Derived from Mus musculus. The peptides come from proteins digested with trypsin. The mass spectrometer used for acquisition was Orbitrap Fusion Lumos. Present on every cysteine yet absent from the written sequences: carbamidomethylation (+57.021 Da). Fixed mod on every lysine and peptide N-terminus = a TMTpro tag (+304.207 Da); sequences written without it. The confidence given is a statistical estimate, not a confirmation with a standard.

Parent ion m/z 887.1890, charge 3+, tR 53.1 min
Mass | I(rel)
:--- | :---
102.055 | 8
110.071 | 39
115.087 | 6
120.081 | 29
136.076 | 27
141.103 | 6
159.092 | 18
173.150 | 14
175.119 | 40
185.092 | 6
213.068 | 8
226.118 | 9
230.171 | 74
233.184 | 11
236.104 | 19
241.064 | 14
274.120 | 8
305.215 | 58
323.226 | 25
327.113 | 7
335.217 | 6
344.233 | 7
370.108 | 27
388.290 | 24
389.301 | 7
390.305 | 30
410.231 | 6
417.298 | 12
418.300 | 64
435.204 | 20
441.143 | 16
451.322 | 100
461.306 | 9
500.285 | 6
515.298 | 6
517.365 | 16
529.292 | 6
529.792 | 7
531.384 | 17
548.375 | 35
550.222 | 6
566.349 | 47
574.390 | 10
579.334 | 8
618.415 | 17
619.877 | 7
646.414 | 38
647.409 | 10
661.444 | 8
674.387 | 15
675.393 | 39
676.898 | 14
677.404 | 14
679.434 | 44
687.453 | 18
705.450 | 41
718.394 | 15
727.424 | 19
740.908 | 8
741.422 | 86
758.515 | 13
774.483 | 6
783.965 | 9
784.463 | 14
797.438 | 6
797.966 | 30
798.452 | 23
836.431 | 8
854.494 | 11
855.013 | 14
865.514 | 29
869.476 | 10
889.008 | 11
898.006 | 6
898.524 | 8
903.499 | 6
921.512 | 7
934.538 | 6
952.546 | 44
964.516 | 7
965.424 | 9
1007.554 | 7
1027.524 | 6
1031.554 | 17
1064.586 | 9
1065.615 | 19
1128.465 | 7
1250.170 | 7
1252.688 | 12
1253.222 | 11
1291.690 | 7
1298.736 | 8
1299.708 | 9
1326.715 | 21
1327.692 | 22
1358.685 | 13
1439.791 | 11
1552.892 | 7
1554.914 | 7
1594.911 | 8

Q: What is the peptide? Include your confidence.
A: ILDKCNEIISWLDK [99%]

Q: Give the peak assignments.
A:
* 451.322 = y1 +K
* 566.349 = y2 +D
* 679.434 = y3 +L
* 865.514 = y4 +W
* 952.546 = y5 +S
* 418.300 = b1 +I
* 531.384 = b2 +L
* 646.414 = b3 +D
* 619.877 = b5^2 +KC
* 676.898 = b6^2 +N
* 741.422 = b7^2 +E
* 1594.911 = b8 +I
* 797.966 = b8^2
* 934.538 = y5-H2O
* 889.008 = b10-H2O^2
* 390.305 = a1
* 618.415 = a3
* 500.285 = internal IISW
* 836.431 = internal KCNE
* 102.055 = imm E
* 159.092 = imm W
* 305.215 = whole tag
* 677.404 = b6^2 M+1

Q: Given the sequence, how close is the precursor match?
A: theoretical_mz=887.1818; error=+8.1 ppm.

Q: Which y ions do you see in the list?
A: y1, y2, y3, y4 and y5.